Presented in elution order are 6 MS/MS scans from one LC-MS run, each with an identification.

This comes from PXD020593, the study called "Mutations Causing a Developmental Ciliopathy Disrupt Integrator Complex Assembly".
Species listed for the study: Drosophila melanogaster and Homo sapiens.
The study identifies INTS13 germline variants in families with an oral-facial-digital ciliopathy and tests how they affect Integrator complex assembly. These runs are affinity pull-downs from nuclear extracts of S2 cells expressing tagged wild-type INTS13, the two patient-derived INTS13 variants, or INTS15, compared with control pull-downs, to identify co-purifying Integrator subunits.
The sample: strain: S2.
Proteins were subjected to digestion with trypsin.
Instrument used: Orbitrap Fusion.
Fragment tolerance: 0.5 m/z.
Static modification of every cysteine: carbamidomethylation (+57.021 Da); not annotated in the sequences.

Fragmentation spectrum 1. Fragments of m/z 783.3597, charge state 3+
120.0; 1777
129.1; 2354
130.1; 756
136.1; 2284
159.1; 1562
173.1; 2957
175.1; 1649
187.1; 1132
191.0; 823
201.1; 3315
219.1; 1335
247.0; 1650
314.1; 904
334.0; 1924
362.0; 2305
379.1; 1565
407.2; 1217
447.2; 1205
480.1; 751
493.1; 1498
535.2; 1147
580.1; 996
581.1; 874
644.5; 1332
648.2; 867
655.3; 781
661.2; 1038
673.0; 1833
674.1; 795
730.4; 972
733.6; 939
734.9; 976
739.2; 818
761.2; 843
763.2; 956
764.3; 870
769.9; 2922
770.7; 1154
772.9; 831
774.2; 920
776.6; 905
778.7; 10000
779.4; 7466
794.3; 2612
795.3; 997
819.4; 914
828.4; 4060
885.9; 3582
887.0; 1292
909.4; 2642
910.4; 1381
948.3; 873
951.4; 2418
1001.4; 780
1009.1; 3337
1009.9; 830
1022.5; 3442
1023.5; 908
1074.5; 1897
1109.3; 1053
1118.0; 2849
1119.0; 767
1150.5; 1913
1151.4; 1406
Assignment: ISMDMDVPDGHQLDSNLTGFR [confident]
Monoisotopic mass: 2347.0573 Da | Intensity explained: 57% | Species: Drosophila melanogaster
Labelled peaks: [(120.0, "imm. F"), (173.1, "a2"), (175.1, "y1"), (201.1, "b2"), (314.1, "b3-H2O"), (362.0, "y3-NH3"), (379.1, "y3"), (447.2, "b4"), (480.1, "y4"), (644.5, "y11²⁺"), (673.0, "y12²⁺ or y18³⁺"), (730.4, "y13²⁺"), (774.2, "b7-H2O"), (778.7, "y14²⁺"), (794.3, "y7"), (795.3, "y7 13C"), (828.4, "y15²⁺"), (885.9, "y16²⁺"), (909.4, "y8"), (910.4, "y8 13C"), (951.4, "y17²⁺"), (1009.1, "y18²⁺"), (1022.5, "y9"), (1023.5, "y9 13C"), (1074.5, "y19²⁺"), (1118.0, "y20²⁺"), (1150.5, "y10"), (1151.4, "y10 13C")]

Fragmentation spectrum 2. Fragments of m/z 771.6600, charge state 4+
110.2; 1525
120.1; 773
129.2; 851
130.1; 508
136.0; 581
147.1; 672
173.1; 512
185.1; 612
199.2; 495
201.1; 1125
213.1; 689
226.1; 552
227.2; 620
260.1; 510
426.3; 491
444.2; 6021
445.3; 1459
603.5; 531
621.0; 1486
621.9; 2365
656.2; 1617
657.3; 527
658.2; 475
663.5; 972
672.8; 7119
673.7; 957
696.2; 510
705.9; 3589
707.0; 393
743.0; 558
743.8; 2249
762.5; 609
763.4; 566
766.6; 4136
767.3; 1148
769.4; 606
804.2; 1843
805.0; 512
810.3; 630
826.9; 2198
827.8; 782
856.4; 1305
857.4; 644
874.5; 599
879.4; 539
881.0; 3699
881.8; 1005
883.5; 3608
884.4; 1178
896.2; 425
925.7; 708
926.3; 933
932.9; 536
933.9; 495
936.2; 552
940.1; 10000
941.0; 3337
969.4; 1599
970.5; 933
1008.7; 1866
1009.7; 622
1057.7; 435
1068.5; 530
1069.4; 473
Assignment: SRGFGYVELENREDLIHVLSLPDPSIK [confident]
Monoisotopic mass: 3082.6087 Da | Intensity explained: 59% | Species: Drosophila melanogaster
Labelled peaks: [(110.2, "imm. H"), (120.1, "imm. F"), (136.0, "imm. Y"), (147.1, "y1"), (226.1, "b2-H2O"), (260.1, "y2"), (426.3, "y4-H2O"), (444.2, "y4"), (445.3, "y4 13C"), (656.2, "y6"), (657.3, "y6 13C"), (672.8, "b17³⁺"), (705.9, "b18³⁺"), (767.3, "b7"), (826.9, "b14²⁺"), (856.4, "y8"), (857.4, "y8 13C"), (881.0, "b23³⁺"), (883.5, "b15²⁺"), (896.2, "b8"), (940.1, "b16²⁺"), (969.4, "y9"), (970.5, "y9 13C"), (1008.7, "b17²⁺"), (1068.5, "y10")]

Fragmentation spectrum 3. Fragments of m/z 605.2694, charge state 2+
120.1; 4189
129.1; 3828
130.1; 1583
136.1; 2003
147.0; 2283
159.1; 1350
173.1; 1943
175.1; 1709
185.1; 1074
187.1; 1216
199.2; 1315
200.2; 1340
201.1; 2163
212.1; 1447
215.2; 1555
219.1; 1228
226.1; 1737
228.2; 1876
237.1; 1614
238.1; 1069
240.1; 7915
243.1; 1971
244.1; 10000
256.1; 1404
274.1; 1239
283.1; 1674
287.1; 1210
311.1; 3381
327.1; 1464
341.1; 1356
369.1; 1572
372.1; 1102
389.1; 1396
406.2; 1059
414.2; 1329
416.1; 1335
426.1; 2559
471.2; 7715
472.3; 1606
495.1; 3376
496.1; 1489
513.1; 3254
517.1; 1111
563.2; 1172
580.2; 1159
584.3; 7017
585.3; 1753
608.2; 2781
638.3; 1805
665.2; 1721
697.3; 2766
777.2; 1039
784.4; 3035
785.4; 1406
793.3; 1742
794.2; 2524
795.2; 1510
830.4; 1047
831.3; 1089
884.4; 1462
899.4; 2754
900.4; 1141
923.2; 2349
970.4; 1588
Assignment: (ac)-MLEEMQQMK [probable]
Monoisotopic mass: 1208.5240 Da | Intensity explained: 14% | Species: Drosophila melanogaster
Labelled peaks: [(129.1, "y1-H2O"), (147.0, "y1"), (287.1, "b2"), (406.2, "y3"), (416.1, "b3"), (517.1, "y4-NH3 or a4"), (665.2, "y5"), (794.2, "y6"), (795.2, "y6 13C"), (923.2, "y7")]

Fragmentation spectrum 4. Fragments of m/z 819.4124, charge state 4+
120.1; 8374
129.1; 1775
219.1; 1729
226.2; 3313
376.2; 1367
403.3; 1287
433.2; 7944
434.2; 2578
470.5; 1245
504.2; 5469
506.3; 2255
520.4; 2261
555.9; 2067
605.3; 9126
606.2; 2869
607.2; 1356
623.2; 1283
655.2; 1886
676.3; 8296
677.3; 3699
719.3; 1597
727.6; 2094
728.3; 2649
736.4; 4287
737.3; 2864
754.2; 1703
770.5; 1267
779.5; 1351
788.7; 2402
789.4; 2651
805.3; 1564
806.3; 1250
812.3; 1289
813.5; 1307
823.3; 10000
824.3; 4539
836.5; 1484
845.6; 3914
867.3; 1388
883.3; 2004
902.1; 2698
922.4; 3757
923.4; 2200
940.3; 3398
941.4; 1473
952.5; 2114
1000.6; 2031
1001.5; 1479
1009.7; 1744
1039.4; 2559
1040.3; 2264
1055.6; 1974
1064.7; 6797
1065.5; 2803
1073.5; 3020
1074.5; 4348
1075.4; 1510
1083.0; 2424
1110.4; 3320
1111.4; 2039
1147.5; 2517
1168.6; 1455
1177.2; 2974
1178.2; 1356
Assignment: ENHGANIFGVAFNTLLGKDEPQVFATAGSNR [confident]
Monoisotopic mass: 3273.6167 Da | Intensity explained: 67% | Species: Drosophila melanogaster
Labelled peaks: [(120.1, "imm. F"), (376.2, "y3"), (433.2, "y4"), (434.2, "y4 13C"), (504.2, "y5"), (520.4, "b10²⁺"), (555.9, "b11²⁺"), (605.3, "y6"), (623.2, "b6"), (676.3, "y7"), (677.3, "y7 13C"), (719.3, "b7-NH3"), (736.4, "b7"), (788.7, "y15²⁺"), (805.3, "y8-H2O"), (823.3, "y8"), (824.3, "y8 13C"), (836.5, "y16-H2O²⁺"), (845.6, "y16²⁺"), (883.3, "b8"), (902.1, "y17²⁺"), (922.4, "y9"), (940.3, "b9"), (941.4, "b9 13C"), (952.5, "y18²⁺"), (1009.7, "y19²⁺"), (1039.4, "b10"), (1055.6, "b20-H2O²⁺"), (1064.7, "b20²⁺"), (1083.0, "y20²⁺"), (1110.4, "b11"), (1111.4, "b11 13C"), (1147.5, "y11"), (1177.2, "b22²⁺")]

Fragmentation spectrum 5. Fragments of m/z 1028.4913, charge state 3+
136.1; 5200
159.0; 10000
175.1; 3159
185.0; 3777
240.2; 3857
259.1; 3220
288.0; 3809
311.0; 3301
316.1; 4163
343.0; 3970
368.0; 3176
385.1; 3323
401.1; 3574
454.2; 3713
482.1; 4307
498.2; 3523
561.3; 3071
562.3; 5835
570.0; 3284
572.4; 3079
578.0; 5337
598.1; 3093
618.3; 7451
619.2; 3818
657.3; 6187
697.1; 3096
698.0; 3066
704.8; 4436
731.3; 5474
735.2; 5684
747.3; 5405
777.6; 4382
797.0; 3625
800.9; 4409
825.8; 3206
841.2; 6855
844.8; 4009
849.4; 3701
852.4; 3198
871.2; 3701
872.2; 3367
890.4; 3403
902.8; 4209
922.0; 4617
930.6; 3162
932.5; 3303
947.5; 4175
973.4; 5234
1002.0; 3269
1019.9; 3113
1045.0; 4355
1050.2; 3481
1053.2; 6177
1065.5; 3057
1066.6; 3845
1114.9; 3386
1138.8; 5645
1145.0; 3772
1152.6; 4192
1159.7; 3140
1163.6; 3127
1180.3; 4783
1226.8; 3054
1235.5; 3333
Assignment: SDLWSLGITALEM(ox)AESQPPLCDLHPMR [probable]
Monoisotopic mass: 3082.4562 Da | Intensity explained: 6%
Labelled peaks: [(175.1, "y1 or a2"), (316.1, "b3"), (1138.8, "y9"), (1235.5, "y10")]

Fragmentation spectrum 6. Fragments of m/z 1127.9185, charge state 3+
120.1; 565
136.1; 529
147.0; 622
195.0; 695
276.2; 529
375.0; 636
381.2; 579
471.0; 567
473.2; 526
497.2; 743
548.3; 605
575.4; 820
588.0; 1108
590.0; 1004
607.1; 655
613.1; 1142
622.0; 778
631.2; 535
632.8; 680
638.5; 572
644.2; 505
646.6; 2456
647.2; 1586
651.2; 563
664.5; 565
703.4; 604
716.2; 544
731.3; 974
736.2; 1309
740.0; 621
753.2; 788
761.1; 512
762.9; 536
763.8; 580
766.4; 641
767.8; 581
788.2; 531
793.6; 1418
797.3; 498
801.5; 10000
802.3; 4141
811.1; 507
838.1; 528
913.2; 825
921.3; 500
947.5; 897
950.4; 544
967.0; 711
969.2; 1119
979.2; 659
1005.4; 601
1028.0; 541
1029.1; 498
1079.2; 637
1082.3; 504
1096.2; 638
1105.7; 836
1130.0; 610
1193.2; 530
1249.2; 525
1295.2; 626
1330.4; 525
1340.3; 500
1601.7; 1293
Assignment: LPYNDLQTTFVIVEFPPDAANSIATFGATLR [probable]
Monoisotopic mass: 3380.7293 Da | Intensity explained: 25% | Species: Drosophila melanogaster
Labelled peaks: [(120.1, "imm. F"), (136.1, "imm. Y"), (575.4, "a5"), (664.5, "y6"), (716.2, "b6"), (801.5, "y16²⁺"), (979.2, "b17-H2O²⁺"), (1601.7, "y16")]